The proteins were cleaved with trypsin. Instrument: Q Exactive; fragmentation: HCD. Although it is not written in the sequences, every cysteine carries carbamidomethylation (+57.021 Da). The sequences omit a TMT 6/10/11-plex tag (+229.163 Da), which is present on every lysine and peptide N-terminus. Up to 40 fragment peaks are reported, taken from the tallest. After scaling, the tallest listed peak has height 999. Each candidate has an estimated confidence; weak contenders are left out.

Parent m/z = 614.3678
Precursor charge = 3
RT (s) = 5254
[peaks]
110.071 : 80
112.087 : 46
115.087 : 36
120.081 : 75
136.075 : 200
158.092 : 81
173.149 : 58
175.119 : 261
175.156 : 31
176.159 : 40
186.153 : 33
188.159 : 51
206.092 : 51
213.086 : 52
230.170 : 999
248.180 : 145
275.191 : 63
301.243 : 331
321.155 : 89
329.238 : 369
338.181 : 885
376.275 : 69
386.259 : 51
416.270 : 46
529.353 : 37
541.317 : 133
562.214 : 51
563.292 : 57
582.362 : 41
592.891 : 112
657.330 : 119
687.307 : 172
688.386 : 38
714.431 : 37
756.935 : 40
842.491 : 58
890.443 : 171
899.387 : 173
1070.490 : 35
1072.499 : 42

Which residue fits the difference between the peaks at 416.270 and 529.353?
Gap 113.083: leucine or isoleucine (L/I), residue mass 113.084.

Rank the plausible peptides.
{"VSLANLKPSPNSR": "high"}

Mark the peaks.
175.119 -> y1, 657.330 -> y6, 756.935 -> y12^2, 329.238 -> b1, 416.270 -> b2, 529.353 -> b3, 714.431 -> b5, 592.891 -> b7^2, 158.092 -> y1-NH3, 301.243 -> a1, 112.087 -> R-NH3 immonium, 230.170 -> cleaved tag
Likely interfering peptide: VPDFSDYR, 2+, precursor 614.31. Ions: 338.181 -> y2, 541.317 -> b3, 687.307 -> y5, 688.386 -> b4, 890.443 -> b6, 899.387 -> y7